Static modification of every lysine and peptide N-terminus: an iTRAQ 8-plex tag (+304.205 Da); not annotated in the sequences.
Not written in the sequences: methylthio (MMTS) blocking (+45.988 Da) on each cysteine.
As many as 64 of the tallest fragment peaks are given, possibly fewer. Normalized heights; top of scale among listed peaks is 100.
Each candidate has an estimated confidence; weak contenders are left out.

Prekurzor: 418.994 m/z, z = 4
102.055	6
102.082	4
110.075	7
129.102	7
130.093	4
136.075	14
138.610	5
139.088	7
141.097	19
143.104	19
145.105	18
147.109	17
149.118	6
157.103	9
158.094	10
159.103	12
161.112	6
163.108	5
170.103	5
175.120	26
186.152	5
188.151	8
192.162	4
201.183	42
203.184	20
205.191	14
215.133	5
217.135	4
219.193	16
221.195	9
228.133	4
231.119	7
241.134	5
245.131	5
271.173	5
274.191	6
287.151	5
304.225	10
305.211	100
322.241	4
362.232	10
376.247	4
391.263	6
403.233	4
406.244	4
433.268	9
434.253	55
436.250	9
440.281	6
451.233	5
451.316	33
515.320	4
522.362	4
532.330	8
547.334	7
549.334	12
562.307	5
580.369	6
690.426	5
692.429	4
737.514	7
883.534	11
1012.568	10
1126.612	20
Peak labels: 451.316: y1 | 883.534: y4 | 1012.568: y5 | 1126.612: y6 | 434.253: b1 | 547.334: b2 | 102.055: Imm-E | 305.211: tag ion
Peptide candidates:
1. ELNEFREK	firm
Share of listed intensity explained: 33%; Backbone bonds with an ion: 5 of 7; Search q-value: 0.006; Protein: Prefoldin subunit 2 (PFDN2, Q9UHV9); Protein positions: 114-121; Species: Homo sapiens; Observed mass: 1671.947 Da

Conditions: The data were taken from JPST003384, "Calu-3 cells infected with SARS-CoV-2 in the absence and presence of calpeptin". This one is from Homo sapiens. Conditions of this sample: strain: Calu-3; material: cells. Peptides were generated by digestion with trypsin. Spectra from TripleTOF 5600.